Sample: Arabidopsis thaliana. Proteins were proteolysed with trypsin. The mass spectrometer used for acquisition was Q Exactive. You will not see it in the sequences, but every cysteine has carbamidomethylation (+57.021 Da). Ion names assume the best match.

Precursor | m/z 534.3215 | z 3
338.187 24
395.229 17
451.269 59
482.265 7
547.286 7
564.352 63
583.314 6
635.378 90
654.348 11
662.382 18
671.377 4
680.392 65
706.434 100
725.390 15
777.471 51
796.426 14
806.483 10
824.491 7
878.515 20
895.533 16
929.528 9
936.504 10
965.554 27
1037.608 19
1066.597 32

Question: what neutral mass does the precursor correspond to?
(m/z − 1.00728) × 3 = 1599.943 Da.

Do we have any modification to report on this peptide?
No modification to report.

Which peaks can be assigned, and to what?
338.187 [y2] | 451.269 [y3] | 564.352 [y4] | 635.378 [y5] | 706.434 [y6] | 777.471 [y7] | 878.515 [y8] | 965.554 [y9] | 1066.597 [y10] | 680.392 [y13 2+] | 824.491 [b8] | 895.533 [b9] | 1037.608 [b11] | 671.377 [y13-H2O 2+] | 806.483 [b8-H2O] | 482.265 [int(PPVTS)] | 583.314 [int(PPVTST)]

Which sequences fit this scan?
1. LKPPVTSTAAAIIYR: high, 99%

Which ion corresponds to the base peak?
m/z 706.434, ion y6, the last 6 residues (AAIIYR), charge 1+.

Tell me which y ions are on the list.
y2, y3, y4, y5, y6, y7, y8, y9, y10 and y13.

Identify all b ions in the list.
b8, b9 and b11.